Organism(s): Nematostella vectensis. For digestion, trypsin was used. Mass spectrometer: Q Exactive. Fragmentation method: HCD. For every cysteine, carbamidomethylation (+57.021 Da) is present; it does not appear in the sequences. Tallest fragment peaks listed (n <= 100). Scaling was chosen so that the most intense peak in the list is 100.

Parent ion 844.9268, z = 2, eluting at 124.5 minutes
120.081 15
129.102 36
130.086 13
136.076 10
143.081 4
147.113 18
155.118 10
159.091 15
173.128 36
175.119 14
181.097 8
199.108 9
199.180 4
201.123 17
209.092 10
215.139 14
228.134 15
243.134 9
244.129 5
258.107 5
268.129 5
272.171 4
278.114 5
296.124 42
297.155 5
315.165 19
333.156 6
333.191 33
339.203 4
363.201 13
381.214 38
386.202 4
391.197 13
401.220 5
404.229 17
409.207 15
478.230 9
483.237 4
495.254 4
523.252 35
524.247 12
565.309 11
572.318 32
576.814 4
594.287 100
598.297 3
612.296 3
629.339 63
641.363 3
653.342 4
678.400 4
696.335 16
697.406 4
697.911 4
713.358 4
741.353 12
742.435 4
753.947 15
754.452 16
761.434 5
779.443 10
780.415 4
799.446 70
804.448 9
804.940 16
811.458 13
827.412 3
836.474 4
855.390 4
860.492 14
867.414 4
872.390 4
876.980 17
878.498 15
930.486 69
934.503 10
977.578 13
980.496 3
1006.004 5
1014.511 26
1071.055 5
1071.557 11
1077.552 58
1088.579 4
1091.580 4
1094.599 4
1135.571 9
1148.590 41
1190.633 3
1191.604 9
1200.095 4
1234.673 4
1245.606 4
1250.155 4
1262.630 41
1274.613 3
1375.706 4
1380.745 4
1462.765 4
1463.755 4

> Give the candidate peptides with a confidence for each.
EPSLNAFMGLGPAAWK [near certain]

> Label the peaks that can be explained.
147.113 (y1), 333.191 (y2), 404.229 (y3), 572.318 (y5), 629.339 (y6), 799.446 (y8), 930.486 (y9), 1077.552 (y10), 1148.590 (y11), 1262.630 (y12), 1375.706 (y13), 1462.765 (y14), 780.415 (y15^2), 612.296 (b6), 129.102 (y1-18), 130.086 (y1-17), 1245.606 (y12-17), 209.092 (b2-18), 296.124 (b3-18), 409.207 (b4-18), 523.252 (b5-18), 594.287 (b6-18), 741.353 (b7-18), 872.390 (b8-18), 199.108 (a2), 143.081 (AA internal), 173.128 (SL-28 internal), 201.123 (SL internal), 228.134 (LN internal), 297.155 (GPAA internal), 315.165 (SLN internal), 333.156 (NAF internal), 339.203 (LGPA internal), 386.202 (SLNA internal), 120.081 (immonium F), 159.091 (immonium W)

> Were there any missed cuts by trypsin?
No missed sites.